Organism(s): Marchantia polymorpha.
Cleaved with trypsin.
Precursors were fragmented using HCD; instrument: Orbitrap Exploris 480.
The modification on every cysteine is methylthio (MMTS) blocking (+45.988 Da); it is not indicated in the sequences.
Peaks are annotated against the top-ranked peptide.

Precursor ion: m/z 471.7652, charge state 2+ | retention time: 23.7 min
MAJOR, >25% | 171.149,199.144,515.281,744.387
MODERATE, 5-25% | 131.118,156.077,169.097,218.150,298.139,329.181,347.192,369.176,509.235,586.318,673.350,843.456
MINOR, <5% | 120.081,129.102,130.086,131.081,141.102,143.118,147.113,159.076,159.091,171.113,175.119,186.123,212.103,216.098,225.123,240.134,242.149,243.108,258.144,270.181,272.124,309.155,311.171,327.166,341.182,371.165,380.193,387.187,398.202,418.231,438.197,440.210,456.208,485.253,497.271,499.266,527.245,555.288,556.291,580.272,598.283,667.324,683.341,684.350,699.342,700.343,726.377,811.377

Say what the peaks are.
129.102 [y1-H2O] | 130.086 [y1-NH3] | 131.081 [AS-CO internal] | 141.102 [AP-CO internal] | 143.118 [VA-CO internal] | 147.113 [y1] | 159.076 [AS internal] | 169.097 [AP internal] | 171.113 [VA internal] | 171.149 [a2] | 199.144 [b2] | 218.150 [y2] | 240.134 [APA internal] | 258.144 [y5(2+)] | 270.181 [b3] | 272.124 [AEA internal] | 298.139 [PAE internal] | 327.166 [ASAP internal] | 329.181 [y3-H2O] | 347.192 [y3] | 369.176 [APAE internal] | 418.231 [y4] | 497.271 [y5-H2O] | 515.281 [y5] | 586.318 [y6] | 673.350 [y7] | 726.377 [y8-H2O] | 744.387 [y8] | 843.456 [y9]

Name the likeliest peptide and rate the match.
VVASAPAEAK [very strong, 99%]

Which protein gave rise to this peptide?
1,3-beta-glucan synthase (Mp_3g24830, A0AAF6B4H1), residues 1280 to 1289.

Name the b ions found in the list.
b2 and b3.

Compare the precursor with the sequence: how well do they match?
Theoretical m/z 471.7664; mass error -2.5 ppm.

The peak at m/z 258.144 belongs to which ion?
m/z 258.144 = y5(2+); the last 5 residues (PAEAK), charge 2+.